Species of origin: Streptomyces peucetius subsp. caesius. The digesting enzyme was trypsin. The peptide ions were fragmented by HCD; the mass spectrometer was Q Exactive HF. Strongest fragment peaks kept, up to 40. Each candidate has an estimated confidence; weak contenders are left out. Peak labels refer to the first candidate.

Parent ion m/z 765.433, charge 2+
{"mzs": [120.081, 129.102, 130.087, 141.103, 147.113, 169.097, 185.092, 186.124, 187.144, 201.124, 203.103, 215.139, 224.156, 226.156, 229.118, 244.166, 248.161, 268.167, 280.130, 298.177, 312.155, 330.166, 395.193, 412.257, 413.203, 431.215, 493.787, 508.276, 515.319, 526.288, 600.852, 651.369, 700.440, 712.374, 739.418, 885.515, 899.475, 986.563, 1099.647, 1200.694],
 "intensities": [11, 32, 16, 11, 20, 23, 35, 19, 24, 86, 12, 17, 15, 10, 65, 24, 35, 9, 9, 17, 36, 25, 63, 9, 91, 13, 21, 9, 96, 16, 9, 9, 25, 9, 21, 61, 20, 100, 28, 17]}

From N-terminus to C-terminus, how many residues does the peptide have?
Residues: 14.

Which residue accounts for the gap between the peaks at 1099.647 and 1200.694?
The observed gap, 101.047, agrees with the residue mass of threonine (T), 101.048.

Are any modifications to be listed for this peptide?
Yes. Mods: carbamidomethylation on K9.

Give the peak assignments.
129.10 (y1-H2O) | 130.09 (y1-NH3) | 141.10 (internal PA-CO) | 147.11 (y1) | 169.10 (internal PA) | 185.09 (internal TT-H2O) | 187.14 (internal LT-CO) | 201.12 (a2) | 203.10 (internal TT) | 215.14 (internal LT) | 229.12 (b2) | 248.16 (y2) | 268.17 (internal PAV) | 312.16 (b3-H2O) | 330.17 (b3) | 413.20 (b4-H2O) | 431.22 (b4) | 493.79 (y9++) | 508.28 (b9++) | 515.32 (y5) | 526.29 (b5-H2O) | 600.85 (y11++) | 651.37 (y12++) | 700.44 (y6) | 885.52 (y8) | 986.56 (y9) | 1099.65 (y10) | 1200.69 (y11)

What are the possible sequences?
DLTTITGQK[+57.0215]PAVTK (confidence 0.90)

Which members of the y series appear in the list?
y1, y2, y5, y6, y8, y9, y10, y11 and y12.